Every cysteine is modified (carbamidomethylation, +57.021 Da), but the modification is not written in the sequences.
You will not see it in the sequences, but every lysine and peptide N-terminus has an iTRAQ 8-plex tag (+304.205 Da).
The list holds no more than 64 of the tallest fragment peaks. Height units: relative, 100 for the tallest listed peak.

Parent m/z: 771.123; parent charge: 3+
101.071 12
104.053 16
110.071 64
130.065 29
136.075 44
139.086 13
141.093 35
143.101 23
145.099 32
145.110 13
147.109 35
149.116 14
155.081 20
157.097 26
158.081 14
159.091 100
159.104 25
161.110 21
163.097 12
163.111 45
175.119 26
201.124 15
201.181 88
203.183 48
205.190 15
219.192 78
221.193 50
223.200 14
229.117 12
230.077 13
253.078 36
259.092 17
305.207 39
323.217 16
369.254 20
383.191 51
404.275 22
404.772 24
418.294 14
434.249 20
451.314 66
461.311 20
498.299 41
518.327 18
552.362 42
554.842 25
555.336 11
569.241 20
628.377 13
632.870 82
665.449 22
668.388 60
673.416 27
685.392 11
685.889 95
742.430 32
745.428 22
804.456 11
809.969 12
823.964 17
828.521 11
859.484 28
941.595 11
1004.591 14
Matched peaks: 451.314 y1 +K; 552.362 y2 +T; 665.449 y3 +L; 828.521 y4 +Y; 941.595 y5 +L; 434.249 b1 +E; 498.299 b3(2+) +KE; 554.842 b4(2+) +I; 628.377 b5(2+) +F; 685.889 b6(2+) +D; 742.430 b7(2+) +L; 823.964 b8(2+) +Y; 136.075 imm. Y
First choice: EKEIFDLYLTK
ID confidence: firm
Competing matches: none found
Modified residues: only the fixed ones
Formula: C87[13C]21H175N22[15N]3O29
Monoisotopic mass: 2310.3603 Da
Intensity explained: 23%
Bond coverage: 9 of 10
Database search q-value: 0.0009
Protein match: T-complex protein 1 subunit theta (C7M84_009137, A0A3R7QPD2)

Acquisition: Organism of origin: Penaeus vannamei. The protease here was trypsin. Measured on Q Exactive HF.